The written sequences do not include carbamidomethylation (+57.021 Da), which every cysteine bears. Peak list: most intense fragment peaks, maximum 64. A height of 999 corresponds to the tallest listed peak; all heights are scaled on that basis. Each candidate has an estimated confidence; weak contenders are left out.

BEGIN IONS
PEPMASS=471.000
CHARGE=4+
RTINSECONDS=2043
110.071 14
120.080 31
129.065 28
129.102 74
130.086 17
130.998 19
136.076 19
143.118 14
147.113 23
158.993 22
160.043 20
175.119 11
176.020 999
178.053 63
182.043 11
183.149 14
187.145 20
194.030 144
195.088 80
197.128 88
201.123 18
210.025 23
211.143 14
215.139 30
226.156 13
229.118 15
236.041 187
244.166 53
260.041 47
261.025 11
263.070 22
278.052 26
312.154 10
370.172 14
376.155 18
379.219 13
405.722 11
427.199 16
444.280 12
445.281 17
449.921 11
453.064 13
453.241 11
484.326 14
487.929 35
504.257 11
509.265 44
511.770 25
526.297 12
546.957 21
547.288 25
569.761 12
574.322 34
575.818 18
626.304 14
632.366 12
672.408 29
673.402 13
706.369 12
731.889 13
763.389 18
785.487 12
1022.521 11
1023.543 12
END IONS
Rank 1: EIIDM[+15.9949]IKPDHVEGIQK
Probability: 90%
Modifications: oxidation on M5
Share of listed intensity explained: 15%
Bond coverage: 9 of 15
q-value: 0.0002
Source protein: Kinectin (Ktn1, Q61595)
Residues: 253-268
Taxon: Mus musculus
Residues the ladder does not order: E1-I2, D4-M5, P8-D9, H10-V11, G13-Q15
Peaks accounted for: 147.113 = y(1) +K, 445.281 = y(4) +GIQ, 574.322 = y(5) +E, 405.722 = y(7)++ +HV, 1022.521 = y(9) +PD, 511.770 = y(9)++, 575.818 = y(10)++ +K, 632.366 = y(11)++ +I, 763.389 = y(13)++ +DM[+15.9949], 509.265 = y(13)+++, 546.957 = y(14)+++ +I, 129.102 = y(1)-H2O, 130.086 = y(1)-NH3, 453.241 = b(4)-H2O, 215.139 = a(2), 110.071 = immonium H, 547.288 = y(14)+++ M+1

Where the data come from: The sample derives from Mus musculus. Conditions of this sample: material: keratinocytes; genotype: Cre-inducible TurboID-MAP3K1 transgenic. The peptides result from digestion with trypsin. Run on Orbitrap Eclipse, fragmented with HCD.